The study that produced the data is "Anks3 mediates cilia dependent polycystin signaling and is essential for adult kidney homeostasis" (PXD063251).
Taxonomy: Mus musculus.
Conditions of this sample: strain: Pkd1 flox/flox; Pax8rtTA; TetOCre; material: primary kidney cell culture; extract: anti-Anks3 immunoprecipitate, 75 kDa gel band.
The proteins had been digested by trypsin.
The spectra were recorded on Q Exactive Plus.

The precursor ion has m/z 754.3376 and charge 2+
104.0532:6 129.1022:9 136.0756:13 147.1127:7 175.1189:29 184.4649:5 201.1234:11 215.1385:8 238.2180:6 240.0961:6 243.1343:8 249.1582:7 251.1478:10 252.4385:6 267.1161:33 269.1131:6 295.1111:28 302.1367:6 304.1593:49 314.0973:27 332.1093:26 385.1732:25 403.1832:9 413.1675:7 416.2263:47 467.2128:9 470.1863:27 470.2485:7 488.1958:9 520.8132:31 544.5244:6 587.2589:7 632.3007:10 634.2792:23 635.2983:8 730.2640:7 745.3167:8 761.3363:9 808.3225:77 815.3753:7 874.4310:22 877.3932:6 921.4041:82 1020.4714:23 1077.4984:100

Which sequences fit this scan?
{"ESDVGVLC[+71.0371]TNDER": 0.90}

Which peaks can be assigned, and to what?
- 175.1189: y1
- 304.1593: y2
- 314.0973: b3-H2O
- 332.1093: b3
- 413.1675: b4-H2O
- 470.1863: b5-H2O
- 488.1958: b5
- 587.2589: b6
- 634.2792: y5
- 808.3225: y6
- 921.4041: y7
- 1020.4714: y8
- 1077.4984: y9

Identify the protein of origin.
Little elongation complex subunit 2 (Ice2, Q3UZ18), residues 545 to 557.

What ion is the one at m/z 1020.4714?
Ion y8 is the peak at m/z 1020.4714: the last 8 residues (VLCTNDER), charge 1+.

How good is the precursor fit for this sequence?
Theoretical m/z = 754.3383, thus error = -0.9 ppm.

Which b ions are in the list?
b3, b5 and b6.